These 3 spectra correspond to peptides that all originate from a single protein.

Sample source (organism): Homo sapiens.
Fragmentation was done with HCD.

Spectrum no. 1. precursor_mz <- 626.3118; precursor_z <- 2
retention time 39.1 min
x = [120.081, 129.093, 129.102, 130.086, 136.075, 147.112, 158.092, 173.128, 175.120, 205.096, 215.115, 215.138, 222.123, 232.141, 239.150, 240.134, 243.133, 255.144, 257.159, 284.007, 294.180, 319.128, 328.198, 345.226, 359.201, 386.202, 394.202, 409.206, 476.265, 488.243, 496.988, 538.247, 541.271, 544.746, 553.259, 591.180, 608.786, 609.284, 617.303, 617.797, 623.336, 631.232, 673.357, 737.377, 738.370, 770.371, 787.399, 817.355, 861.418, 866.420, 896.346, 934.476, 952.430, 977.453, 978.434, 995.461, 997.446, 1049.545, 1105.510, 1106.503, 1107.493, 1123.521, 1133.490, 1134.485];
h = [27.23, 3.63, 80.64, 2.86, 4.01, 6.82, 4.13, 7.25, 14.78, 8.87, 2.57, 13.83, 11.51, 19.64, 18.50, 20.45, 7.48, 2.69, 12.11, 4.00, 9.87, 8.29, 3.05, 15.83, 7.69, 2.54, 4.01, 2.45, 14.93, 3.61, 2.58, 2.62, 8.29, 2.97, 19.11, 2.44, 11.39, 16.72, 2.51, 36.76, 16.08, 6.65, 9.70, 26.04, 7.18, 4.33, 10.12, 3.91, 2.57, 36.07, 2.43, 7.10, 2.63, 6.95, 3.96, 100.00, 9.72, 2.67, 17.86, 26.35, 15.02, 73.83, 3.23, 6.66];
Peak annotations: 120.081 -> Imm-F, 158.092 -> y1-NH3, 175.120 -> y1, 215.115 -> y2-NH3, 232.141 -> y2, 239.150 -> b2-H2O, 240.134 -> b2-NH3, 257.159 -> b2, 328.198 -> y3-NH3, 345.226 -> y3, 386.202 -> b3, 476.265 -> y4, 553.259 -> y9-H2O++, 617.303 -> precursor-H2O++, 617.797 -> precursor-NH3++, 623.336 -> y5, 737.377 -> y6, 866.420 -> y7, 977.453 -> y8-H2O, 978.434 -> y8-NH3, 995.461 -> y8, 1105.510 -> y9-H2O, 1106.503 -> y9-NH3, 1123.521 -> y9
Putative peptide: KQEENFMLGR (0.99)

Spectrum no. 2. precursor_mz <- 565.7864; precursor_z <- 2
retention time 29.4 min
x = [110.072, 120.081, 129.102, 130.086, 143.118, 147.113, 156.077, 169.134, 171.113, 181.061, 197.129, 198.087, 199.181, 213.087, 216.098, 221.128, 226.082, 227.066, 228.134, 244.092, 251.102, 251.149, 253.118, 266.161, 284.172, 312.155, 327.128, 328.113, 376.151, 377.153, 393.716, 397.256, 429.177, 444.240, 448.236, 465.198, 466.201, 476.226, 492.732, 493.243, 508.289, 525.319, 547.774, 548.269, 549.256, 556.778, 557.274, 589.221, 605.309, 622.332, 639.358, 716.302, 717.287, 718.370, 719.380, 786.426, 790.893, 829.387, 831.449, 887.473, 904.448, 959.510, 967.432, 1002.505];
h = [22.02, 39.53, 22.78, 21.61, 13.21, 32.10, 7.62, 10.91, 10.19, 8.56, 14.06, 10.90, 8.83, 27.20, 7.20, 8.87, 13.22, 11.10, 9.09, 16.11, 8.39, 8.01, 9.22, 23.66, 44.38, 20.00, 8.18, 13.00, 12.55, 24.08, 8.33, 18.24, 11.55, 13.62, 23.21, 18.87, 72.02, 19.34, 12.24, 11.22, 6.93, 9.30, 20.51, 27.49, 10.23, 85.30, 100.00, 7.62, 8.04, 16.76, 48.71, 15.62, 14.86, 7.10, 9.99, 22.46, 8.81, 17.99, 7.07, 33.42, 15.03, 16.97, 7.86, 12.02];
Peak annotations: 110.072 -> Imm-H, 120.081 -> Imm-F, 129.102 -> y1-H2O, 130.086 -> y1-NH3, 147.113 -> y1, 216.098 -> a2, 226.082 -> b2-H2O, 227.066 -> b2-NH3, 244.092 -> b2, 251.149 -> internal LH, 266.161 -> y2-H2O, 284.172 -> y2, 327.128 -> b3-H2O, 328.113 -> b3-NH3, 393.716 -> y6++, 397.256 -> y3, 444.240 -> y7++, 492.732 -> b8++, 493.243 -> y8-NH3++, 508.289 -> y4-NH3, 525.319 -> y4, 556.778 -> precursor-H2O++, 557.274 -> precursor-NH3++, 589.221 -> b5-NH3, 622.332 -> y5-NH3, 639.358 -> y5, 716.302 -> b6-H2O, 717.287 -> b6-NH3, 786.426 -> y6, 829.387 -> b7-H2O, 887.473 -> y7, 967.432 -> b8-NH3, 1002.505 -> y8
Putative peptide: QDTFNQLHK (0.90)

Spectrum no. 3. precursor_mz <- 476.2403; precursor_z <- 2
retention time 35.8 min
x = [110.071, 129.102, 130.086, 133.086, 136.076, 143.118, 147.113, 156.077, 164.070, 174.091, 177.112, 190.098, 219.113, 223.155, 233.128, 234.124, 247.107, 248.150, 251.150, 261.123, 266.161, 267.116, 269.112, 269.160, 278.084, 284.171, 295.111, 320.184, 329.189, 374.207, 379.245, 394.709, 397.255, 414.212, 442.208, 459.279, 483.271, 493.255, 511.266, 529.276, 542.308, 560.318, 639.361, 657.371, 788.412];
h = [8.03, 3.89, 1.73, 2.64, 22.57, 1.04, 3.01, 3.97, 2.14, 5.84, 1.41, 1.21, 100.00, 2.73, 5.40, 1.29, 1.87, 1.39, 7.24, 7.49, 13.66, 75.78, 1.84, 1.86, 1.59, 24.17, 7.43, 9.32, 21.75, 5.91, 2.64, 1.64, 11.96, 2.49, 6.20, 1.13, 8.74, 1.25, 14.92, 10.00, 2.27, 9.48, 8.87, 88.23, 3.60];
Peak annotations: 110.071 -> Imm-H, 129.102 -> y1-H2O, 130.086 -> y1-NH3, 136.076 -> Imm-Y, 147.113 -> y1, 223.155 -> internal LH-CO, 233.128 -> internal PY-CO, 251.150 -> internal LH, 261.123 -> internal PY, 266.161 -> y2-H2O, 267.116 -> a2, 284.171 -> y2, 295.111 -> b2, 329.189 -> y5++, 374.207 -> internal PYL, 379.245 -> y3-H2O, 394.709 -> y6++, 397.255 -> y3, 414.212 -> internal YLH, 511.266 -> internal PYLH, 542.308 -> y4-H2O, 560.318 -> y4, 657.371 -> y5, 788.412 -> y6
Putative peptide: YMPYLHK (0.99)

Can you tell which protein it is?
Beta-galactosidase-1-like protein 3 (GLB1L3, Q8NCI6).

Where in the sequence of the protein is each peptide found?
KQEENFMLGR (34-43), YMPYLHK (237-243), QDTFNQLHK (282-290).

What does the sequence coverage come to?
26 of 653 residues, which is 4%.